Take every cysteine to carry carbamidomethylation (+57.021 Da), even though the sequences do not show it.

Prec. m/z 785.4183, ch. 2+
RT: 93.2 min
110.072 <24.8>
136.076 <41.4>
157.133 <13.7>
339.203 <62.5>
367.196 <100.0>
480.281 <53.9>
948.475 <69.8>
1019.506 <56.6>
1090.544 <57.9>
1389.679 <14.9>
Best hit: (pyro)-QAAILAAGGSITQETR
Probability correct: 90%
Modified residues: cyclisation to pyroglutamate on the N-terminus; Calculated monoisotopic mass: 1568.8158 Da; Precursor error: +4.0 ppm; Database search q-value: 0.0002; Order not fixed by the main ion series: Q1-I4, G8-R16
Annotated peaks: 367.20 b4 | 948.48 y9 | 339.20 a4 | 1090.54 y11 | 1019.51 y10 | 480.28 b5

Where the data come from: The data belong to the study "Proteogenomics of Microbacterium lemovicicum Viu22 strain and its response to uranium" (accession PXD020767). Species of origin: Microbacterium sp. LEw-1055. Proteins were subjected to digestion with trypsin. These spectra were measured on Q Exactive HF.